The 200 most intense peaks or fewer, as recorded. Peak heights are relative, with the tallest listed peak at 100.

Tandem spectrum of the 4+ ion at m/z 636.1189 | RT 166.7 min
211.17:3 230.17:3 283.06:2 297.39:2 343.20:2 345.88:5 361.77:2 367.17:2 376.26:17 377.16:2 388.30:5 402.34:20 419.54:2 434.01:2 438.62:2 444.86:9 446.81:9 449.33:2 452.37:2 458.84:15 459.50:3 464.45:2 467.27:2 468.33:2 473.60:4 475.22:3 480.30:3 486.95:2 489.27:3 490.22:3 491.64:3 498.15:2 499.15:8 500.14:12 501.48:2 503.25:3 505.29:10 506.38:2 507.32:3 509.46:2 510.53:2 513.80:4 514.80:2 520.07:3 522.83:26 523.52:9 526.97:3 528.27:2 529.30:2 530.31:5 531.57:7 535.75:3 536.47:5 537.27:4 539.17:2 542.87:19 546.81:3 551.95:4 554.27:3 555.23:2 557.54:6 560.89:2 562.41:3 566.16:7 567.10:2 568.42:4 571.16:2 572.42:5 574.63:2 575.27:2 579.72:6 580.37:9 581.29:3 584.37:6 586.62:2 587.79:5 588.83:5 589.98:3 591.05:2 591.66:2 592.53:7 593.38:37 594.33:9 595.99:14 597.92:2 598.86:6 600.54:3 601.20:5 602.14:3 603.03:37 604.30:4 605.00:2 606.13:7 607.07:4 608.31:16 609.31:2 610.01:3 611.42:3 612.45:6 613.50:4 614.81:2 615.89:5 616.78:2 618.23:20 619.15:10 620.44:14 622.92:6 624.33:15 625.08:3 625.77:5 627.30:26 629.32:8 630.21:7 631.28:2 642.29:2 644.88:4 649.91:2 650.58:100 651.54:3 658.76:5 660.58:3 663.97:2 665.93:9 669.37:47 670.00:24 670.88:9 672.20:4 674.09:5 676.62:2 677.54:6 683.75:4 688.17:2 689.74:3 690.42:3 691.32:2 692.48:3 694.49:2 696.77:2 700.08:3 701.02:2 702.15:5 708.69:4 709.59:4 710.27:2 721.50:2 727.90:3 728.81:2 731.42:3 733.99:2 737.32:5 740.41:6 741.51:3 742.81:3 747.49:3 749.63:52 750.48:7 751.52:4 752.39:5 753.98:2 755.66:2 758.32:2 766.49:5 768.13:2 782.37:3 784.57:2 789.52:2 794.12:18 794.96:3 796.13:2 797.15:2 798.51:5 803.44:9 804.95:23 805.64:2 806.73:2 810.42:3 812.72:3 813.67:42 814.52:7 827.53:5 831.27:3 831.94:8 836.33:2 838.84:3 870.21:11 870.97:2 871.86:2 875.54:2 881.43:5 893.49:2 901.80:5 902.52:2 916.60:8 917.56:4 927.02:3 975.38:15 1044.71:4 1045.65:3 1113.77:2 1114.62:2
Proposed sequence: (tmt)-HLLPLIQC(cam)PTLIVHGEK(tmt)D - confident, 99%
Modifications: a TMT 6/10/11-plex tag on the N-terminus, carbamidomethylation on C8 and a TMT 6/10/11-plex tag on K17
Elemental formula: C110[13C]8H195N27[15N]2O30S
Theoretical neutral mass: 2540.4554 Da
Source protein: Biphenyl hydrolase like (Bphl, F7FBS0)
Residues: 227-244
Protein's organism: Rattus norvegicus
Termini: one end was not made by the enzyme
Explained peaks: y15 3+ = 650.58, y11 2+ = 749.63, y10 2+ = 669.37, y12 2+ = 813.67, b3 = 593.38, b8 2+ = 603.03, b7 2+ = 522.83, y14 3+ = 618.23, b5 2+ = 402.34, y12 3+ = 542.87, b6 2+ = 458.84, y15 2+ = 975.38, y3 = 620.44, y11 3+ = 500.14, y13 2+ = 870.21, y10 3+ = 446.81, b3 iso1 = 594.33, y13 3+ = 580.37, b5 = 803.44, b6 = 916.60, b7 = 1044.71, b6 iso1 = 917.56, b2 = 480.30, b7 iso1 = 1045.65, b4 = 690.42

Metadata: Organism(s): Rattus norvegicus. Sample details: strain: Han Wistar (RjHan:WI); time: 12 weeks on diet; diet: CDAA and CSAA animals mixed in one TMT plex. The proteins had been digested by trypsin. Note that the data were acquired on Orbitrap Fusion Lumos with CID fragmentation. Fragments were measured at unit resolution, so match them within 0.5 m/z.